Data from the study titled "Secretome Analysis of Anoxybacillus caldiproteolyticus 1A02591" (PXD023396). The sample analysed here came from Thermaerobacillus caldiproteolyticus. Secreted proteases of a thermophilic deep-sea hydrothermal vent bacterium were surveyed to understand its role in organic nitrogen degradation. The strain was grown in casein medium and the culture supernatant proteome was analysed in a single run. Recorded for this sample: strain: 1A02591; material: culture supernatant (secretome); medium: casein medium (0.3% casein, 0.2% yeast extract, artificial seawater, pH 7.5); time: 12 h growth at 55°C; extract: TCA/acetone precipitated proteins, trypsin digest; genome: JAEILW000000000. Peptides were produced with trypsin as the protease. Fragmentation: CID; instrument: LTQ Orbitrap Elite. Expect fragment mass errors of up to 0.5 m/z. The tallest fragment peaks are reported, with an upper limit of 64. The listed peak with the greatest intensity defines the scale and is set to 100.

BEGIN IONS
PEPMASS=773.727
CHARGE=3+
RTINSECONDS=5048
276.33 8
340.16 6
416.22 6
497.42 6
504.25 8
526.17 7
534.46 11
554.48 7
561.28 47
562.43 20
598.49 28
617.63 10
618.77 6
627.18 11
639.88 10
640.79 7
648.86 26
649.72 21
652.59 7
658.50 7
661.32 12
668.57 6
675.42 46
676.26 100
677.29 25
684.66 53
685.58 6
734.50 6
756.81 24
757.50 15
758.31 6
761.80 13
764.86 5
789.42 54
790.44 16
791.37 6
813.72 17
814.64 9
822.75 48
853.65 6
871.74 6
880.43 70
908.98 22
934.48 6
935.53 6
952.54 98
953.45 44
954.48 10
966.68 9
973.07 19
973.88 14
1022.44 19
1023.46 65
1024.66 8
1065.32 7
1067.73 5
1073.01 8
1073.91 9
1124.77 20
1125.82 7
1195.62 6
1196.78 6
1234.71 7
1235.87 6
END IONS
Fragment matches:
  276.33 y2
  504.25 y4
  561.28 y5
  676.26 y6
  789.42 y7
  952.54 y8
  1023.46 y9
  966.68 b8
  1067.73 b9
  534.46 b9++
  648.86 b12++
  684.66 b13++
  822.75 b15++
  880.43 b16++
  973.07 b18++
  1022.44 b19++
  1073.01 b20++
  934.48 y8-H2O
  1234.71 y12-H2O
  639.88 b12-H2O++
  675.42 b13-H2O++
  756.81 b14-H2O++
  813.72 b15-H2O++
  598.49 y11++ or b11++
  627.18 y12++ or b5
  1124.77 b10 or y10
  562.43 y5 M+1
  790.44 y7 M+1
  953.45 y8 M+1
  1024.66 y9 M+1
  1235.87 y12-H2O M+1
Likeliest peptide: LREPMPELTGATAYLN(deam)GEVTR
Match confidence: 95%
Modifications: deamidation on N16
Formula: C100H163N27O34S
Calculated monoisotopic mass: 2318.1576 Da
Share of listed intensity explained: 75%
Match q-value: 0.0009
Protein match: Thiol-disulfide isomerase/thioredoxin (HNR31_000930, A0A7V9Z501)
Location: 4-24
Taxon: Thermaerobacillus caldiproteolyticus
Order not shown by the fragments: L1-L8, G10-T12